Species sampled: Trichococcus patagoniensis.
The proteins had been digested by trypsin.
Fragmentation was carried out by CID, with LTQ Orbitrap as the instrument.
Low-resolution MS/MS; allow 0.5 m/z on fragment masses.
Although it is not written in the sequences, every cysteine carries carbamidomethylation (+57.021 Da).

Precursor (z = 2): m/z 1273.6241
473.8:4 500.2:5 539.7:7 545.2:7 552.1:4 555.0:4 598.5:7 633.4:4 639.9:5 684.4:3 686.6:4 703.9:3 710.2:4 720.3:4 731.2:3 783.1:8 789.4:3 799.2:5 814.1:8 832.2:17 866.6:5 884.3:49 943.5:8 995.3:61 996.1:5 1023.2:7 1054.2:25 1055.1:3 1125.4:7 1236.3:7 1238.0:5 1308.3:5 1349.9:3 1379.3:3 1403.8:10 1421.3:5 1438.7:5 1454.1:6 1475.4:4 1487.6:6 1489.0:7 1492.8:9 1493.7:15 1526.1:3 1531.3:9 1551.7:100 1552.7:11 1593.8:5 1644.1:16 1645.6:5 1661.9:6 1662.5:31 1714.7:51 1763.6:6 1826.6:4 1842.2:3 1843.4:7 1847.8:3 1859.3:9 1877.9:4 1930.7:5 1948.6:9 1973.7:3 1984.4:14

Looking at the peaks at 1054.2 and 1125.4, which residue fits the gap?
The gap is 71.2, which matches alanine (A), residue mass 71.0.

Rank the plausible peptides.
- AGLFLAMQYPSEIAGITNAEFM(+15.99)R - high, 99%

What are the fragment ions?
a_6 at 545.2, y_12++ at 684.4, y_6 at 783.1, b_8 at 832.2, y_7 at 884.3, b_9 at 995.3, y_9 at 1054.2, y_9 isotope at 1055.1, y_10 at 1125.4, y_22++ at 1238.0, b_13-H2O at 1403.8, b_14 at 1492.8, y_14 at 1551.7, y_14 isotope at 1552.7, b_16 at 1662.5, y_15 at 1714.7, b_18 at 1877.9, b_19 at 1948.6, y_17 at 1973.7

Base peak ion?
m/z 1551.7 corresponds to y_14, i.e. the last 14 residues (PSEIAGITNAEFMR), charge 1+.